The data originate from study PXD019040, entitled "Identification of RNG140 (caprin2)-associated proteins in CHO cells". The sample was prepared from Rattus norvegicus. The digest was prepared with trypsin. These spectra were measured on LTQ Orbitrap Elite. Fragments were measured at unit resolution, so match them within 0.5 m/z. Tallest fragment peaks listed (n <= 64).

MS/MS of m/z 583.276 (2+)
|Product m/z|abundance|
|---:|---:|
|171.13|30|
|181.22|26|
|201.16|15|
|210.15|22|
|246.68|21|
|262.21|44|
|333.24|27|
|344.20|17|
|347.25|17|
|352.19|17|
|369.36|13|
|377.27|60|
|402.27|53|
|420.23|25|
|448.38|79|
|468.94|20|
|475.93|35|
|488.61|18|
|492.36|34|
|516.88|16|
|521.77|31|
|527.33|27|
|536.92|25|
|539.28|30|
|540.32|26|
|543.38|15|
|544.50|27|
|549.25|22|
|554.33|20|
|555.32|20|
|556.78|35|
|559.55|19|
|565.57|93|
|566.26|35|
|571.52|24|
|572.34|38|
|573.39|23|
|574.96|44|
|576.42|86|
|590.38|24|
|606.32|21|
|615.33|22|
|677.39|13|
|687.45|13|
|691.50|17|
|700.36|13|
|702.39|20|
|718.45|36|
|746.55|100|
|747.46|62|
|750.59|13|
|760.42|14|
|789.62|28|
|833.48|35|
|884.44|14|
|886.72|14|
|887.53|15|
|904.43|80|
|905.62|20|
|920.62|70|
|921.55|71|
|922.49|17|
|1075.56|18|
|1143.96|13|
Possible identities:
1. SGTSSGLQAN(deam)SR	0.99
Elemental formula: C44H76N16O21
Protein match: Caprin family member 2 (Caprin2, A0ABK0M449)
Residues: 919-930
Organism: Rattus norvegicus
Precursor neutral mass: 1164.537 Da
Order not shown by the fragments: S1-T3, G6-L7, S11-R12
Identified fragments: 262.21 is y2, 333.24 is b4, 377.27 is y3, 402.27 is b5-H2O, 420.23 is b5, 448.38 is y4, 572.34 is b7-H2O, 576.42 is y5, 590.38 is b7, 700.36 is b8-H2O, 718.45 is b8, 746.55 is y7, 747.46 is y7 isotope, 789.62 is b9, 833.48 is y8, 887.53 is b10-NH3, 904.43 is b10, 905.62 is b10 isotope, 920.62 is y9